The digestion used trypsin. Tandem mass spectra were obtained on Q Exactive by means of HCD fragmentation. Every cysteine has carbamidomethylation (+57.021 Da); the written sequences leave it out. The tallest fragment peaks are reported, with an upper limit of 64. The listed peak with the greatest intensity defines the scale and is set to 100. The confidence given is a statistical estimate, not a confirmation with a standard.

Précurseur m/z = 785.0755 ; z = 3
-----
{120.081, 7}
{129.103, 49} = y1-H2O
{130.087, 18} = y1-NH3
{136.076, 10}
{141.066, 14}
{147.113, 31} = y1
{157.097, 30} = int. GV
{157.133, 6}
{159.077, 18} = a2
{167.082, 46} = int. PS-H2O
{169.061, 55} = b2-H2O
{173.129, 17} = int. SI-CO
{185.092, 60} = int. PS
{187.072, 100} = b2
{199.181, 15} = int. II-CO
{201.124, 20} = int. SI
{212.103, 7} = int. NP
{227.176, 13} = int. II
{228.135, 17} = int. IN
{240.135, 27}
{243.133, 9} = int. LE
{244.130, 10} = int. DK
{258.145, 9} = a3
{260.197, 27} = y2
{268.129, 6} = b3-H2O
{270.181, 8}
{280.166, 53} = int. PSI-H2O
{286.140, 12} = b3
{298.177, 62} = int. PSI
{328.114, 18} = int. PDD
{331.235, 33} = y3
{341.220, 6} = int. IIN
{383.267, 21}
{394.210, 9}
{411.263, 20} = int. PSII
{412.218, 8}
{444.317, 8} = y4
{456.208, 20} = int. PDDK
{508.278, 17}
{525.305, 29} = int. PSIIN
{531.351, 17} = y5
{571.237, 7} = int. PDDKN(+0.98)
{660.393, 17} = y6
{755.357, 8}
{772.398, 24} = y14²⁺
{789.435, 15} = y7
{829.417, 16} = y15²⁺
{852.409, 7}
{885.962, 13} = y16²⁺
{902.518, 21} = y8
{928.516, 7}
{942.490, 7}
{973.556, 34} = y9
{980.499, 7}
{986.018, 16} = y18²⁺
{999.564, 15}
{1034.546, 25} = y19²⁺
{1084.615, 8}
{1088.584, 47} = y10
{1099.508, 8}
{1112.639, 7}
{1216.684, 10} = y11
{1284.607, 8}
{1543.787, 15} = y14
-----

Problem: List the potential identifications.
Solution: EGVPSIINPDDKN(+0.98)ALEESIALK
Conf.: 99%
Competing matches: n/a

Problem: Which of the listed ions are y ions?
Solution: y1, y2, y3, y4, y5, y6, y7, y8, y9, y10, y11, y14, y15, y16, y18 and y19.

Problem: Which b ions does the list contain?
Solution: b2 and b3.

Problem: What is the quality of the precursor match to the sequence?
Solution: That is an error of -0.6 ppm, since the calculated m/z is 785.0760.